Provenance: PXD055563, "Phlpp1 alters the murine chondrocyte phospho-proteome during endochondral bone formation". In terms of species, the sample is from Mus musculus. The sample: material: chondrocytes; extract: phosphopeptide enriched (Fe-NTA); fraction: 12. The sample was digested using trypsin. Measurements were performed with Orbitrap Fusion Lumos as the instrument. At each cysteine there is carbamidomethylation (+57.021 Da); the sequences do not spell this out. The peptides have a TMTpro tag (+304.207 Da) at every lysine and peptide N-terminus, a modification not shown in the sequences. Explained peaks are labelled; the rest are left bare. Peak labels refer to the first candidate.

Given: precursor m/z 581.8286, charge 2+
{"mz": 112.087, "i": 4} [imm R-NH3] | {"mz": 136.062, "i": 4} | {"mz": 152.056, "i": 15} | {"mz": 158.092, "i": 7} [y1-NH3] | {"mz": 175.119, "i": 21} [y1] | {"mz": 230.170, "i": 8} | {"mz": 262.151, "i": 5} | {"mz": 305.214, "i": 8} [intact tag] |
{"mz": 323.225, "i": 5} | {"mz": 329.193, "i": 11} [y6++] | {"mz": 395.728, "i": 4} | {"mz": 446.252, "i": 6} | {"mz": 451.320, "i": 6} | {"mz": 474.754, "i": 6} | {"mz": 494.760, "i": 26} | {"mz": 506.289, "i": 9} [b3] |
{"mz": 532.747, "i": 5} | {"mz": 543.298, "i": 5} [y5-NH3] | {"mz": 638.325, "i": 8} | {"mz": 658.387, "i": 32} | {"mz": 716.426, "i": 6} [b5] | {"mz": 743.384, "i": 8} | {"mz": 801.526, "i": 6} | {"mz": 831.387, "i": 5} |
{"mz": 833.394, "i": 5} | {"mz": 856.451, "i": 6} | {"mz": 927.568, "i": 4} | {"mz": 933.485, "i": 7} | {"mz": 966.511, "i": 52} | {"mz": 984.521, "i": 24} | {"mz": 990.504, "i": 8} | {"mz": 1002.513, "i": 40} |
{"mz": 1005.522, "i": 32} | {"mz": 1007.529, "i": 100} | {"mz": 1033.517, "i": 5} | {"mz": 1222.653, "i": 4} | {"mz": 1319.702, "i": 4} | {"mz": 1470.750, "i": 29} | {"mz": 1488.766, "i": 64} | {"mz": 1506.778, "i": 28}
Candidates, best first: {"GGSPLNTGR": "90%"}
Chemical formula: C42[13C]7H84N14[15N]2O16; Theoretical neutral mass: 1161.6427 Da; Error: -0.0 ppm; Matched intensity: 11%; Bonds covered: 3 of 8; Measured neutral mass: 1161.643 Da; Order not fixed by the main ion series: G1-S3, P4-L5, N6-G8